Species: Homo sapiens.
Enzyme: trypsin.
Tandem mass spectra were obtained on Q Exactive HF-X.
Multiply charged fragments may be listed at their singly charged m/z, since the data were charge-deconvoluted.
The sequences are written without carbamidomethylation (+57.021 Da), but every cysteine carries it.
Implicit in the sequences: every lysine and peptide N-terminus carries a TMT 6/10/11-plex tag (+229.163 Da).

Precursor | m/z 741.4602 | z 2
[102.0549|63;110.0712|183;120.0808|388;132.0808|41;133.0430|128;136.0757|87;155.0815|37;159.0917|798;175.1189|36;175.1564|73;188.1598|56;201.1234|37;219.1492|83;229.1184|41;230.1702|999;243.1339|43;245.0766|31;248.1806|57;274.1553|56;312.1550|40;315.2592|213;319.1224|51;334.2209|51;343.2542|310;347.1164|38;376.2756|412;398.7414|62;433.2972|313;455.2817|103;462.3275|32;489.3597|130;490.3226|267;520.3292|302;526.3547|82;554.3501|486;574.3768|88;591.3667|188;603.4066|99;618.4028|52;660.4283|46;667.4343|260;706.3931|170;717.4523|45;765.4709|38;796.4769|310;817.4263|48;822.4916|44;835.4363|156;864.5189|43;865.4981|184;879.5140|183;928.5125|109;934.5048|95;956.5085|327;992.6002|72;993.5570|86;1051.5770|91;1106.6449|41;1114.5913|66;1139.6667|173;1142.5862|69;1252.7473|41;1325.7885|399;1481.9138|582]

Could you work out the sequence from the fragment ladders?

The 2+ precursor ion, m/z 741.4602, has neutral mass 1480.906 Da.

y series read C-terminus first; origin at water plus a proton (19.018):
y1 376.2756: +357.2578 = K(+229.16)
y2 489.3597: +113.0841 = L/I
y3 618.4028: +129.0431 = E
y4 765.4709: +147.0681 = F
y5 822.4916: +57.0207 = G
y6 879.5140: +57.0224 = G
y7 992.6002: +113.0862 = L/I
y8 1139.6667: +147.0665 = F
The last y ion falls 342.25 short of MH+, which corresponds to L/I with the terminal +229.16

b series, read from the N-terminus, beginning at a proton (1.007):
b1 343.2542: +342.2469 = L/I with the terminal +229.16
b2 490.3226: +147.0684 = F
b3 603.4066: +113.0840 = L/I
b4 660.4283: +57.0217 = G
b5 717.4523: +57.0240 = G
b6 864.5189: +147.0666 = F
b7 993.5570: +129.0381 = E
b8 1106.6449: +113.0879 = L/I
The last b ion falls 357.26 short of MH+ minus water, which corresponds to K(+229.16)

The peptide IFLGGFELK is the match, with a theoretical mass of 1480.906 Da. Telling L from I takes more than these masses.

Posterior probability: 0.99
Fragment ions:
  102.0549 imm(E)
  120.0808 imm(F)
  230.1702 intact tag
  315.2592 a_1
  343.2542 b_1
  376.2756 y_1
  462.3275 a_2
  489.3597 y_2
  490.3226 b_2
  603.4066 b_3
  618.4028 y_3
  660.4283 b_4
  717.4523 b_5
  765.4709 y_4
  822.4916 y_5
  864.5189 b_6
  879.5140 y_6
  992.6002 y_7
  993.5570 b_7
  1106.6449 b_8
  1139.6667 y_8
  1481.9138 p